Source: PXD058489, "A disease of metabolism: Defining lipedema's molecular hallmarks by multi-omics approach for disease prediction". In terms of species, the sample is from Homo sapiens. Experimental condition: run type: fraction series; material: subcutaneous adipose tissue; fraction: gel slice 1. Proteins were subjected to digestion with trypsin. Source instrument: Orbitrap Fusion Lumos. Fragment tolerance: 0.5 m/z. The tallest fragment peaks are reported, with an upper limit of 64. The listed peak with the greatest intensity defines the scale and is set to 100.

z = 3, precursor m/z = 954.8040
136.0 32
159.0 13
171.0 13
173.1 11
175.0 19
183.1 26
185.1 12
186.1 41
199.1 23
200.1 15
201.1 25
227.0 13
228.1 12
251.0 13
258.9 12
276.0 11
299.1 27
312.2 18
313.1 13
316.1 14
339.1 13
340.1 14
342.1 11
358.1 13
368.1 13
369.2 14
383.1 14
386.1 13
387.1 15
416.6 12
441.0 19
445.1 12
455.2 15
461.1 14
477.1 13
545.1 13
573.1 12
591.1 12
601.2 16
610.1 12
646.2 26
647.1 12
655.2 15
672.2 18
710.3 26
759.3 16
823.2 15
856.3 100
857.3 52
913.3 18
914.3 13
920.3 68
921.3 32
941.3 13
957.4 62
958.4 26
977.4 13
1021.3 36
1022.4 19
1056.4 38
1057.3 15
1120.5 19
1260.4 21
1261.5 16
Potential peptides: {"ANLSSQALQM[+15.9949]SLDYGFVTPLTSM[+15.9949]SIR": "99%"}
Elemental formula: C123H200N32O42S2
Monoisotopic mass: 2861.3939 Da
Cleavages seen: 13 of 25
Organism: Homo sapiens
Interpreted peaks:
136.0 32 Imm-Y
159.0 13 unknown
171.0 13 unknown
173.1 11 unknown
175.0 19 y1
183.1 26 unknown
185.1 12 unknown
186.1 41 b2
199.1 23 unknown
200.1 15 unknown
201.1 25 unknown
227.0 13 unknown
228.1 12 unknown
251.0 13 unknown
258.9 12 unknown
276.0 11 unknown
299.1 27 b3
312.2 18 unknown
313.1 13 unknown
316.1 14 unknown
339.1 13 unknown
340.1 14 unknown
342.1 11 unknown
358.1 13 y3-17 or a4
368.1 13 b4-18
369.2 14 unknown
383.1 14 unknown
386.1 13 b4
387.1 15 unknown
416.6 12 unknown
441.0 19 unknown
445.1 12 unknown
455.2 15 unknown
461.1 14 unknown
477.1 13 unknown
545.1 13 unknown
573.1 12 unknown
591.1 12 y5-18
601.2 16 b6
610.1 12 unknown
646.2 26 unknown
647.1 12 unknown
655.2 15 b7-17
672.2 18 b7
710.3 26 y6
759.3 16 unknown
823.2 15 y7
856.3 100 unknown
857.3 52 unknown
913.3 18 b9
914.3 13 b9 isotope
920.3 68 y8
921.3 32 unknown
941.3 13 unknown
957.4 62 unknown
958.4 26 unknown
977.4 13 unknown
1021.3 36 y9
1022.4 19 y9 isotope
1056.4 38 unknown
1057.3 15 unknown
1120.5 19 y10
1260.4 21 b12
1261.5 16 b12 isotope